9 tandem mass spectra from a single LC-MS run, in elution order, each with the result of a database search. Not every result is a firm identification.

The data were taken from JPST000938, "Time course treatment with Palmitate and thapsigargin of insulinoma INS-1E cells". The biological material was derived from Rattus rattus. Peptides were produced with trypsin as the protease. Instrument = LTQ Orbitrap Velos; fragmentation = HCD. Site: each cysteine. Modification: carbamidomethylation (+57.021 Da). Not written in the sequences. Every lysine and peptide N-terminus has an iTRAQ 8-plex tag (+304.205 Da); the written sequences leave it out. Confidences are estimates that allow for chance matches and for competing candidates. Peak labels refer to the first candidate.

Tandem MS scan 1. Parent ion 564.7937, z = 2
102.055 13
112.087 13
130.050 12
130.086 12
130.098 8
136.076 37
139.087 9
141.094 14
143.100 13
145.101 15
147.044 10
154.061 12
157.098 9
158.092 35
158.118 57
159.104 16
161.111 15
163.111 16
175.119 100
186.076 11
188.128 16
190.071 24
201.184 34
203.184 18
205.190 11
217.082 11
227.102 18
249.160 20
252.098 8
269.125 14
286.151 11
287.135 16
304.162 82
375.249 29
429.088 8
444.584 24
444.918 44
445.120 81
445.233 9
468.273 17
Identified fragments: no ion series assigned
Proposed peptides: unidentified

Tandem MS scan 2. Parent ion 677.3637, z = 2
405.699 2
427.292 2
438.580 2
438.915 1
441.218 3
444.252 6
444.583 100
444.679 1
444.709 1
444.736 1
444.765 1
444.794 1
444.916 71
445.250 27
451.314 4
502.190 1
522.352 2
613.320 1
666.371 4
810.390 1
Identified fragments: no ion series assigned
Proposed peptides: no peptide assigned

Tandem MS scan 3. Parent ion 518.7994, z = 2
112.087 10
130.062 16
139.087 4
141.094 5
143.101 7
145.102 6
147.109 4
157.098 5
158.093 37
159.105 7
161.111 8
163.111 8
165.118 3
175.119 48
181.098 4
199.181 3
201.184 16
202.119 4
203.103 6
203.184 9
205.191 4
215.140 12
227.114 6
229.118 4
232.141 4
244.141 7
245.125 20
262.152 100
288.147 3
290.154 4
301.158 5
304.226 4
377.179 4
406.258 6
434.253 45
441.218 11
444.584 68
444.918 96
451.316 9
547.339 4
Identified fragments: no ion series assigned
Proposed peptides: unidentified

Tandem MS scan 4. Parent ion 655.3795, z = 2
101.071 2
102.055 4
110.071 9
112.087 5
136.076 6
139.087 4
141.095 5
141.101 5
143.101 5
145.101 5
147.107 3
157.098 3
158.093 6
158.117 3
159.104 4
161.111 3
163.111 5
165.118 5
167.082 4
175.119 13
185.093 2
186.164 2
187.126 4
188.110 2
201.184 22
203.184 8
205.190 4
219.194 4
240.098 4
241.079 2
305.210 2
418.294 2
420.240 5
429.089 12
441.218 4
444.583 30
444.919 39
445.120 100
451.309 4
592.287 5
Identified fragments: no ion series assigned
Proposed peptides: no peptide assigned

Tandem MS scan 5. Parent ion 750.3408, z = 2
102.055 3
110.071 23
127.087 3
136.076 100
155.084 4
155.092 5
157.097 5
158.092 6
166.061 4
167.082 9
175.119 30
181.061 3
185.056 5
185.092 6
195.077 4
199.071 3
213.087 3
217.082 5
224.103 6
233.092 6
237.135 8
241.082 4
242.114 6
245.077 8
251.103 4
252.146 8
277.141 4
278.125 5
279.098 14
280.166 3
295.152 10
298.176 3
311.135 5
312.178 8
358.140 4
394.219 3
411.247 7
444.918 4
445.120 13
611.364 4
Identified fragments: no ion series assigned
Proposed peptides: no reliable match

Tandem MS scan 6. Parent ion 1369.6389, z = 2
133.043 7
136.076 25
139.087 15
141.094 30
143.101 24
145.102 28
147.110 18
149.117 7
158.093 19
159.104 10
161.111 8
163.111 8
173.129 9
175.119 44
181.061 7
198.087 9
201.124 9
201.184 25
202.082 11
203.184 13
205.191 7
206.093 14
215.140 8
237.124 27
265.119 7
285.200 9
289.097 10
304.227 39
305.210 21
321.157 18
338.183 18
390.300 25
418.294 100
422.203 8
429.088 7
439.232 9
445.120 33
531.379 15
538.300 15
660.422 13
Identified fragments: y1+ (175.119) | y2+ (338.183) | y3+ (439.232) | y4+ (538.300) | b1+ (418.294) | b2+ (531.379) | b3+ (660.422) | y1-NH3+ (158.093) | y2-NH3+ (321.157) | y3-NH3+ (422.203) | a1+ (390.300) | internal-TV-CO (173.129) | internal-TV (201.124) | internal-SN (202.082) | internal-IT (215.140) | internal-TY-CO (237.124) | internal-TY (265.119) | internal-CQ (289.097) | Imm-C(cam) (133.043) | Imm-Y (136.076) | intact tag (305.210)
Proposed peptides:
1. LIEAEDNM(ox)NCQM(ox)SNITVTYR, highly likely, 90%
Elemental formula: C105[13C]7H184N31[15N]O41S3; Error: -1.2 ppm

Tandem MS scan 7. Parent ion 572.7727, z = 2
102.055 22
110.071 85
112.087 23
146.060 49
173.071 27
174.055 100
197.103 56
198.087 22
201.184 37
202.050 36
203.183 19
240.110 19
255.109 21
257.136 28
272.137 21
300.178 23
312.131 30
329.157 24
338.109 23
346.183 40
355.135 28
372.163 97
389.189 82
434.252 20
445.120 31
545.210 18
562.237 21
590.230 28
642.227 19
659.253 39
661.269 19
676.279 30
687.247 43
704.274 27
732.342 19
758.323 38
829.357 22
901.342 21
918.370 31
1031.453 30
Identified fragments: no ion series assigned
Proposed peptides: no reliable match

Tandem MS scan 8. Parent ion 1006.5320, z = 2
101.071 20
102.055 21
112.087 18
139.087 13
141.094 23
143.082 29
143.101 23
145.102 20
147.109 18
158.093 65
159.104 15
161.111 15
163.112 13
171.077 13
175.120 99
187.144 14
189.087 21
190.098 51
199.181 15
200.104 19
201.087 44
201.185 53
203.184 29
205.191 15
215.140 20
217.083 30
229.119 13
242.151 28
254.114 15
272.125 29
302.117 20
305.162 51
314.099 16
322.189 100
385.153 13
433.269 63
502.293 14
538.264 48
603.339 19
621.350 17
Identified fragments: y1+ (175.120) | y2+ (322.189) | y4+ (538.264) | b1+ (433.269) | b3+ (621.350) | y1-NH3+ (158.093) | y2-NH3+ (305.162) | b2-H2O+ (502.293) | b3-H2O+ (603.339) | internal-AA (143.082) | internal-ST-H2O (171.077) | internal-TL-CO (187.144) | internal-ST (189.087) | internal-QA (200.104) | internal-AE (201.087) | internal-TL (215.140) | internal-SE (217.083) | internal-ID (229.119) | internal-LQ (242.151) | internal-AAE-H2O (254.114) | internal-AAE (272.125) | Imm-Q (101.071) | Imm-E (102.055) | Imm-R-NH3 (112.087)
Proposed peptides:
1. QSTLQAAELIDSEFR, highly likely, 90%
Elemental formula: C80[13C]7H142N23[15N]O30; Error: -1.7 ppm

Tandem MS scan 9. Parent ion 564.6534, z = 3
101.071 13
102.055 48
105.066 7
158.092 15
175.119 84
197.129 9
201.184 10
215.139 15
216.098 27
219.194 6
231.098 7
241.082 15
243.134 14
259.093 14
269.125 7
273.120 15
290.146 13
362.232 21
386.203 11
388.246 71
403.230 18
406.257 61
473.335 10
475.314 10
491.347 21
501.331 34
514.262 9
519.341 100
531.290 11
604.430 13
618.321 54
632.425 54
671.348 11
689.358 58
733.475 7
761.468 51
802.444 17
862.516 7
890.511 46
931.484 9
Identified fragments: y1+ (175.119) | y2+ (290.146) | y3+ (403.230) | y4+ (531.290) | y5+ (618.321) | y6+ (689.358) | y7+ (802.444) | y8+ (931.484) | b1+ (406.257) | b2+ (519.341) | b3+ (632.425) | b4+ (761.468) | b5+ (890.511) | y1-NH3+ (158.092) | y2-NH3+ (273.120) | y3-NH3+ (386.203) | y4-NH3+ (514.262) | y6-H2O+ (671.348) | b2-H2O+ (501.331) | a2+ (491.347) | a3+ (604.430) | a4+ (733.475) | a5+ (862.516) | internal-LE-CO (215.139) | internal-SQ (216.098) | internal-EE-CO (231.098) | internal-EE-H2O (241.082) | internal-LE (243.134) | internal-EE (259.093) | Imm-Q (101.071) | Imm-E (102.055)
Proposed peptides:
1. TLLEELASQLDR, almost certain, 99%
Elemental formula: C66[13C]7H126N19[15N]O25; Error: -1.4 ppm; From protein: Golgin subfamily A member 4 (Golga4, Q5U4E6)